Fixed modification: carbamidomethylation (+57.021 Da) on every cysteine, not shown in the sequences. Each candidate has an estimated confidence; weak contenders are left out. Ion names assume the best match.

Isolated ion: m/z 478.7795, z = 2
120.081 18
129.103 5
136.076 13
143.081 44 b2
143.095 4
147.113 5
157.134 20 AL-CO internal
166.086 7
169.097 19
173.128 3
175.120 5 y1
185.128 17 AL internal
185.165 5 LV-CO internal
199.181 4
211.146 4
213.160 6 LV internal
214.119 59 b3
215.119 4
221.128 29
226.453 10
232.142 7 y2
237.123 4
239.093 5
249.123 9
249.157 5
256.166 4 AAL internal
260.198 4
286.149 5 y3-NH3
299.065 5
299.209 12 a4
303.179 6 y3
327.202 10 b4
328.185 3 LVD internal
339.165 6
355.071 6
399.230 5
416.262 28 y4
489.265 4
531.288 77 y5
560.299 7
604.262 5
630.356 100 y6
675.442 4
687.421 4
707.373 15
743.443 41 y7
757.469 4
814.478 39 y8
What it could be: {"AAALVDLAGR": "99%"}
Mods: none
Chemical formula: C41H73N13O13
Precursor mass error: -0.7 ppm
Explained intensity: 69%
Cleavages seen: 8 of 9
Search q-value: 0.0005

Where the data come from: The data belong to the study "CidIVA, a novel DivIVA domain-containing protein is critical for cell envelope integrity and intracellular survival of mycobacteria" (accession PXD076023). The sample: organism: Mycobacterium smegmatis; material: cell lysate immunoprecipitate; treatment: anti-FLAG pull-down; time: 12 h growth. Proteins were subjected to digestion with trypsin. Instrument = orbitrap; fragmentation = HCD.